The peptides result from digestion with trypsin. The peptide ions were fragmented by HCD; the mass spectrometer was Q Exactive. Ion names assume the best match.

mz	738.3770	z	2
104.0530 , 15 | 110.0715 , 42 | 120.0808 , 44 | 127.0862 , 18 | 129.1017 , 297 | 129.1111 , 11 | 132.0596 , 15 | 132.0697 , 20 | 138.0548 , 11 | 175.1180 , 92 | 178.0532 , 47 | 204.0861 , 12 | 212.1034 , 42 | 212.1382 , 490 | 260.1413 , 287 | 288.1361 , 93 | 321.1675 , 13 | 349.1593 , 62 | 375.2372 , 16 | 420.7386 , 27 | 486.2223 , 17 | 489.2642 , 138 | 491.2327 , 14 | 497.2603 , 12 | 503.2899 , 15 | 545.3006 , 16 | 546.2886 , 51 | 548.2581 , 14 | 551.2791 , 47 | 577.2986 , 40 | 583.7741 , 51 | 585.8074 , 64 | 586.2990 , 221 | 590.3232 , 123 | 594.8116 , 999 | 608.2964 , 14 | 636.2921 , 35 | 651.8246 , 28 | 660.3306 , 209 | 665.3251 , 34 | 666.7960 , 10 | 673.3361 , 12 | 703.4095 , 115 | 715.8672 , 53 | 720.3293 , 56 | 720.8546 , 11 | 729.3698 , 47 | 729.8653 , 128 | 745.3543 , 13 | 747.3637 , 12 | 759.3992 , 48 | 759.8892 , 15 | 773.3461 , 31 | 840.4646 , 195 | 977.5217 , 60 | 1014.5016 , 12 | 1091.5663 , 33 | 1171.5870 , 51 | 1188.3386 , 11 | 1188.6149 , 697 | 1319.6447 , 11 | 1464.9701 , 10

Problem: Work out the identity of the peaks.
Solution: 104.0530 -> imm. M, 110.0715 -> imm. H, 129.1017 -> a1+, 129.1111 -> imm. R, 175.1180 -> y1+, 212.1034 -> internal PN, 260.1413 -> a2+, 288.1361 -> b2+, 349.1593 -> internal PNH, 375.2372 -> y3+, 420.7386 -> y7++, 489.2642 -> y8++, 503.2899 -> y4+, 546.2886 -> y9++, 585.8074 -> y10-H2O++, 586.2990 -> y10-NH3++, 590.3232 -> y5+, 594.8116 -> y10++, 608.2964 -> a5+, 636.2921 -> b5+, 651.8246 -> y11-NH3++, 660.3306 -> y11++, 703.4095 -> y6+, 729.3698 -> parent-H2O++, 729.8653 -> parent-NH3++, 745.3543 -> a6+, 773.3461 -> b6+, 840.4646 -> y7+, 977.5217 -> y8+, 1091.5663 -> y9+, 1171.5870 -> y10-NH3+, 1188.6149 -> y10+, 1319.6447 -> y11+

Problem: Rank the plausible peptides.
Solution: [Carbamidomethyl]-VMPNHHLSQTVR
Estimated probability: 0.85
Could also be: another sequence or form (confidence 0.15)

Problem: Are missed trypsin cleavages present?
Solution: There are none.

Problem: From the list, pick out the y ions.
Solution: y1, y3, y4, y5, y6, y7, y8, y9, y10 and y11.